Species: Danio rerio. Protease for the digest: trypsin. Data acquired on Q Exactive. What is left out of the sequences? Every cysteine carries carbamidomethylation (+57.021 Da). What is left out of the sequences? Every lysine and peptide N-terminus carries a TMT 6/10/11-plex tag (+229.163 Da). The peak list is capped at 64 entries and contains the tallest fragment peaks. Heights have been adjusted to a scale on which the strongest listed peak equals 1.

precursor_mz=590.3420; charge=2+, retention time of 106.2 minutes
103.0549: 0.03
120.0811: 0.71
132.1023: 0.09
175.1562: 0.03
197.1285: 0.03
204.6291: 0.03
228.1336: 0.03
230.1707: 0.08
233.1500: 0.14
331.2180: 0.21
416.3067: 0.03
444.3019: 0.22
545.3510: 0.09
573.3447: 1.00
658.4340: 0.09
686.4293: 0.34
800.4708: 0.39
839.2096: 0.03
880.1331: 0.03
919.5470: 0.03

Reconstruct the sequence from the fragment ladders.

The precursor ion (m/z 590.3420, charge 2+) has a neutral mass of 1178.669 Da.

b series, reading in from the N-terminus, initial value a proton (1.007):
b1 331.2180: +330.2107 = T with the terminal +229.16
b2 444.3019: +113.0839 = L/I
b3 573.3447: +129.0428 = E
b4 686.4293: +113.0846 = L/I
b5 800.4708: +114.0415 = N
The last b ion falls 361.20 short of MH+ minus water, which corresponds to an open gap

Together the steps give TLELN[361.20 Da], with each open stretch written as its mass. L = Leu or Ile.

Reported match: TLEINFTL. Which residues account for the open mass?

Gap 361.20 -> FTL (361.200)
Total: 1178.675 Da calculated, 1178.669 Da from the precursor.

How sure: firm
Fragment ions: 132.1023 (y1), 233.1500 (y2), 331.2180 (b1), 444.3019 (b2), 573.3447 (b3), 686.4293 (b4), 800.4708 (b5), 416.3067 (a2), 545.3510 (a3), 658.4340 (a4), 228.1336 (internal IN), 120.0811 (F immonium), 230.1707 (tag ion)